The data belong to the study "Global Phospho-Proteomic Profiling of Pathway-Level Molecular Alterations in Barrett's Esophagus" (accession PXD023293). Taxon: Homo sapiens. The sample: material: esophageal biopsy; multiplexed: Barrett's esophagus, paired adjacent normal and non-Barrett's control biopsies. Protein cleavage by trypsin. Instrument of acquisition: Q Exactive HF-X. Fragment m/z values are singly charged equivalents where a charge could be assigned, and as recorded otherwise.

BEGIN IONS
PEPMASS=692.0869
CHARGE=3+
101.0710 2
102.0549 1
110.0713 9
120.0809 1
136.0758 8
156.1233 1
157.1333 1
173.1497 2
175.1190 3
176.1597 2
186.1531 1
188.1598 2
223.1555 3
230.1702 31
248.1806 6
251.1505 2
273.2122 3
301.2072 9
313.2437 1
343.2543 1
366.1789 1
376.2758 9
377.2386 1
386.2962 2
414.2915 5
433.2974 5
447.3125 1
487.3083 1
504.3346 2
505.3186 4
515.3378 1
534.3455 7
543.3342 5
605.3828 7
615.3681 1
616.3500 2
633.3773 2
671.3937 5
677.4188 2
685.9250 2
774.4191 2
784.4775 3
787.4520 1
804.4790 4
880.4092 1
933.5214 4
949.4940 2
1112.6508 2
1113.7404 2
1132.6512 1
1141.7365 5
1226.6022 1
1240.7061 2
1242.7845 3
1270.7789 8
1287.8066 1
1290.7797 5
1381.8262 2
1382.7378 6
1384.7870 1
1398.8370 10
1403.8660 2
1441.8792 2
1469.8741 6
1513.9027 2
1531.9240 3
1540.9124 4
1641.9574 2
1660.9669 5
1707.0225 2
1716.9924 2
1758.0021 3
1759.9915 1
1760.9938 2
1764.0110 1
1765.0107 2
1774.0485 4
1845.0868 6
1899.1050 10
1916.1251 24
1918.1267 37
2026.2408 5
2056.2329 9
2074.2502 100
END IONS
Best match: (tmt)-AIEQLK(tmt)EQAATGK(tmt)
Probability correct: 99%
Other possibilities: none found
Mods: a TMT 6/10/11-plex tag on the N-terminus, a TMT 6/10/11-plex tag on K6 and a TMT 6/10/11-plex tag on K13 | Error: -0.7 ppm | Intensity explained: 59% | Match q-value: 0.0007 | From protein: Eukaryotic translation initiation factor 2A (EIF2A, Q9BY44) | Residues: 546-558 | Organism: Homo sapiens | Measured neutral mass: 2073.239 Da
Fragment matches: 2074.2502: parent, 230.1702: tag ion, 1398.8370: b8, 376.2758: y1, 301.2072: b1, 1270.7789: b7, 605.3828: y4, 534.3455: y3, 1469.8741: b9, 543.3342: b3, 671.3937: b4, 1141.7365: b6, 1660.9669: y11, 433.2974: y2, 1290.7797: y8, 414.2915: b2, 933.5214: y7, 1774.0485: y12, 804.4790: y6, 1540.9124: b10, 1531.9240: y10, 273.2122: a1, 784.4775: b5, 1242.7845: a7, 1641.9574: b11, 1441.8792: a9, 1113.7404: a6, 386.2962: a2, 101.0710: Imm-Q, 1403.8660: y9, 1513.9027: y10-H2O, 787.4520: y6-NH3, 615.3681: int(K(tmt)EQ), 515.3378: a3, 102.0549: Imm-E